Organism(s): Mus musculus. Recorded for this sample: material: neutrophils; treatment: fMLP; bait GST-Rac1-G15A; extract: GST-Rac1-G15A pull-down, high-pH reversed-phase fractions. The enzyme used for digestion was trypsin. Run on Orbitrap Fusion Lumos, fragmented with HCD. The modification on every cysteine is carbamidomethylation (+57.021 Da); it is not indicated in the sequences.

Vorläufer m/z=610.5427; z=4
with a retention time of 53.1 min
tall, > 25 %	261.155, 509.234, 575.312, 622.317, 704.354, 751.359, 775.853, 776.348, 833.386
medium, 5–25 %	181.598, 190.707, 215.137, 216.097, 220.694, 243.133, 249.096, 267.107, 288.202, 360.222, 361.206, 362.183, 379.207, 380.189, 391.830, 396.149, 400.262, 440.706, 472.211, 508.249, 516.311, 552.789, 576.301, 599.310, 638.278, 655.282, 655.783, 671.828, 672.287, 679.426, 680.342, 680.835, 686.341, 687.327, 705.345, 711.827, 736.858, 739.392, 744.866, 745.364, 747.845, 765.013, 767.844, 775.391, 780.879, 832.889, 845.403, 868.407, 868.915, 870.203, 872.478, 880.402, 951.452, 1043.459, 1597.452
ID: IQ[Deamidated]HELEEAEERADIAESQVNK (50%); alternatively LQ[Deamidated]HELEEAEERADIAESQVNK (50%)
I/L variants: identical fragment masses.
Measured neutral mass: 2438.142 Da
Ions assigned (top candidate): 215.137 [a2] | 216.097 [internal SQ] | 243.133 [b2] | 261.155 [y2] | 267.107 [internal Q[Deamidated]H] | 360.222 [y3] | 362.183 [b3-H2O] | 380.189 [b3] | 396.149 [internal Q[Deamidated]HE] | 440.706 [b7^2+] | 472.211 [internal ERAD] | 509.234 [b4] | 575.312 [y5] | 622.317 [b5] | 671.828 [y12-NH3^2+] | 680.342 [y12^2+] | 686.341 [y6-H2O] | 687.327 [y18^3+] | 704.354 [y6] | 744.866 [y13^2+] | 751.359 [b6] | 775.391 [y7] | 776.348 [b13^2+] | 832.889 [b14^2+] | 833.386 [b14^2+ 13C] | 868.407 [b15^2+] | 868.915 [b15^2+ 13C] | 880.402 [b7]